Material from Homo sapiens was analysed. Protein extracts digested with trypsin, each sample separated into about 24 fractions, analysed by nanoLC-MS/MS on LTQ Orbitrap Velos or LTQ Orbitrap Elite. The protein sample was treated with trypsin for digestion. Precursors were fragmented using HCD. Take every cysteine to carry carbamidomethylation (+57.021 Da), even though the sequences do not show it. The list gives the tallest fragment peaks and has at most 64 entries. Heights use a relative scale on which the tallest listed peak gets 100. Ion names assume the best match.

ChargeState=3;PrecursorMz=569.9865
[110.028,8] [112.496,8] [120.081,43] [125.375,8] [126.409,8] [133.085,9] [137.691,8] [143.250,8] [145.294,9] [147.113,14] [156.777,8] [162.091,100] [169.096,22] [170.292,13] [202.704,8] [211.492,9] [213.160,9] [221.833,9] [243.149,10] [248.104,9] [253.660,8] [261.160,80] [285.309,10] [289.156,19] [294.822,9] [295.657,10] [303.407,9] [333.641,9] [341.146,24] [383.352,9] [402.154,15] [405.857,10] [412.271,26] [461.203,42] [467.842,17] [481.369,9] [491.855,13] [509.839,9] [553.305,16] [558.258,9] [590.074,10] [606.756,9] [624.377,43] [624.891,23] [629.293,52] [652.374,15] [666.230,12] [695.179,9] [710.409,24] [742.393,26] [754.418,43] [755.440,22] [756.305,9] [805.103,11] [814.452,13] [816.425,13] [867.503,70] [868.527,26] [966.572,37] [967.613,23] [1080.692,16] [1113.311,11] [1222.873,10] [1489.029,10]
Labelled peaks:
m/z 147.113: y1
m/z 412.271: y3
m/z 754.418: y6
m/z 867.503: y7
m/z 966.572: y8
m/z 624.377: y11++
m/z 710.409: y13++
m/z 289.156: b2
m/z 461.203: b4
m/z 558.258: b5
m/z 629.293: b6
m/z 162.091: a1
m/z 261.160: a2
m/z 169.096: int. PA
m/z 213.160: int. LV
m/z 341.146: int. GDPA
m/z 120.081: Imm-F
Peptide matches:
1) [+42.0106]-FVGDPALVLNDIHKK (prob. 0.99)
Calculated monoisotopic mass: 1706.9356 Da
Precursor mass error: +1.2 ppm
Matched intensity: 54%
Bonds covered: 9 of 14
Taxon: Homo sapiens
Neutral mass: 1706.938 Da
Residues the ladder does not order: F1-V2, G3-D4, N10-I12, H13-K14